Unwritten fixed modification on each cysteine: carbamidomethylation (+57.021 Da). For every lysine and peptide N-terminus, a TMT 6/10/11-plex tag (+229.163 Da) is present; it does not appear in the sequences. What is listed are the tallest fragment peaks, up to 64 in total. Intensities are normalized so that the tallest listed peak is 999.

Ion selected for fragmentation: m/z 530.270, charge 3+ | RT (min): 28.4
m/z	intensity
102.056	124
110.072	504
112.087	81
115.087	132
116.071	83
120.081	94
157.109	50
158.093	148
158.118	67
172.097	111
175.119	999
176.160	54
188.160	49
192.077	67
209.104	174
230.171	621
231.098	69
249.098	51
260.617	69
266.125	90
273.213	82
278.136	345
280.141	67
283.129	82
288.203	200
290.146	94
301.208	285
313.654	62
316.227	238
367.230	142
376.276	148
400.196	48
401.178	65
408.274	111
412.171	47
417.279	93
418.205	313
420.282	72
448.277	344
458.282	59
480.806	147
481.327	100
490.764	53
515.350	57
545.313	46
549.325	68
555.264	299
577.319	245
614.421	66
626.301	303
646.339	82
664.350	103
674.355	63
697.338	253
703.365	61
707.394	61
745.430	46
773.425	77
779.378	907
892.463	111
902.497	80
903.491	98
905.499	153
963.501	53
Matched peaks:
| m/z | ion |
|---|---|
| 175.119 | y1 +R |
| 290.146 | y2 +D |
| 418.205 | y3 +Q |
| 555.264 | y4 +H |
| 278.136 | y4(2+) |
| 626.301 | y5 +A |
| 313.654 | y5(2+) |
| 697.338 | y6 +A |
| 301.208 | b1 +A |
| 448.277 | b2 +F |
| 577.319 | b3 +E |
| 664.350 | b4 +S |
| 779.378 | b5 +D |
| 892.463 | b6 +L |
| 963.501 | b7 +A |
| 157.109 | y1-18 |
| 158.093 | y1-17 |
| 400.196 | y3-18 |
| 401.178 | y3-17 |
| 646.339 | b4-18 |
| 273.213 | a1 |
| 420.282 | a2 |
| 549.325 | a3 |
| 209.104 | int(AH) |
| 266.125 | int(HQ) |
| 280.141 | int(AAH) |
| 102.056 | imm E |
| 110.072 | imm H |
| 112.087 | imm R-17 |
| 120.081 | imm F |
| 230.171 | tag ion |
Sequence: AFESDLAAHQDR [confident, 99%]
Chemical formula: C65[13C]4H106N19[15N]O23
Calculated mass: 1587.7844 Da
Intensity explained: 70%
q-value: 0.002
Order taken from the database: none

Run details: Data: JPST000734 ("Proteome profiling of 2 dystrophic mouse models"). Organism: Mus musculus. Sample details: strain: C57BL/6 background; material: tibialis anterior muscle; health: mixed: healthy and Duchenne muscular dystrophy models; time: 16 weeks of age; multiplexed genotypes: wild type, mdx, mdx52 (3 mice each); fraction: IEF fraction 47. Protease for the digest: trypsin. Spectra were recorded on Q Exactive using HCD fragmentation.